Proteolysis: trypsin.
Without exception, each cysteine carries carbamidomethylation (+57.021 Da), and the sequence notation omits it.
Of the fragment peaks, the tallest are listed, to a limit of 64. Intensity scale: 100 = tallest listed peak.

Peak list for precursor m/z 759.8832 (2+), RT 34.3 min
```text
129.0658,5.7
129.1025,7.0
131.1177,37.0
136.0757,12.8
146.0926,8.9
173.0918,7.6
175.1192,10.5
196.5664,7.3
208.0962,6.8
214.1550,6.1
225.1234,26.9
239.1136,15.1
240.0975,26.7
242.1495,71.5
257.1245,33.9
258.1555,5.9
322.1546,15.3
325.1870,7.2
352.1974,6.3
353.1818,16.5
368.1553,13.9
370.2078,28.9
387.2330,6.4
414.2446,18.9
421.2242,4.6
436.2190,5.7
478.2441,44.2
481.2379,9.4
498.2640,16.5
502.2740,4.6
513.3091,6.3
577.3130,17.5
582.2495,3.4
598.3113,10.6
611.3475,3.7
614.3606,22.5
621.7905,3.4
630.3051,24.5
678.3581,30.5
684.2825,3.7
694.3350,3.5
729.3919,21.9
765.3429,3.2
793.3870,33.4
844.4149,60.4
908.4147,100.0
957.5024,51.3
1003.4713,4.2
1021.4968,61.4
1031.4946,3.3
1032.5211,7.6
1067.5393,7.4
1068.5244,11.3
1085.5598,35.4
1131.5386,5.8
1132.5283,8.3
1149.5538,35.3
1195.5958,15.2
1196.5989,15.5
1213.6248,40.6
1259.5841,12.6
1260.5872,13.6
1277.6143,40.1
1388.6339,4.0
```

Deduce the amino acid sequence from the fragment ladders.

The neutral mass is 1517.752 Da for the 2+ precursor at m/z 759.8832.

y ladder from the C-terminus, baseline water + proton = 19.018:
y1 175.1192: +156.1014 = R
y2 322.1546: +147.0354 = M(+15.99)
y3 421.2242: +99.0696 = V
y4 478.2441: +57.0199 = G
y5 577.3130: +99.0689 = V
y6 678.3581: +101.0451 = T
y7 793.3870: +115.0289 = D
y8 908.4147: +115.0277 = D
y9 1021.4968: +113.0821 = L/I
y10 1149.5538: +128.0570 = Q
y11 1277.6143: +128.0605 = Q
Subtracting the last y ion from MH+: 241.14 = tentatively L/I + Q, order unknown

b series, N-terminal residue first, counted from a proton (1.007):
b2 242.1495: +241.1422 = tentatively L/I + Q, order unknown
b3 370.2078: +128.0583 = Q
b4 498.2640: +128.0562 = Q
b5 611.3475: +113.0835 = L/I

Putting the steps together: <gap 241.1422>QQLDDTVGVM(ox)R. This is not a full sequence. Read L as L or I.

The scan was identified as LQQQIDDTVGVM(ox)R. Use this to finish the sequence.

241.1422 Da is LQ, whose residues add up to 241.143.
The whole peptide comes to 1517.751 Da, against 1517.752 measured.

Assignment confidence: 99%
Fragment assignments:
908.4147,y8
242.1495,b2
1021.4968,y9
844.4149,y8-CH4SO
957.5024,y9-CH4SO
478.2441,y4
1277.6143,y11
1085.5598,y10-CH4SO
1149.5538,y10
257.1245,int(QQ)
793.3870,y7
678.3581,y6
370.2078,b3
225.1234,b2-NH3
630.3051,y11-H2O^2+
614.3606,y6-CH4SO
729.3919,y7-CH4SO
414.2446,y4-CH4SO
577.3130,y5
498.2640,b4
353.1818,b3-NH3
322.1546,y2
1260.5872,y11-NH3
175.1192,y1
481.2379,b4-NH3
1132.5283,y10-NH3
352.1974,b3-H2O
214.1550,a2
258.1555,y2-CH4SO
1131.5386,y10-H2O
421.2242,y3
1388.6339,y12-NH3
611.3475,b5
694.3350,y12-H2O^2+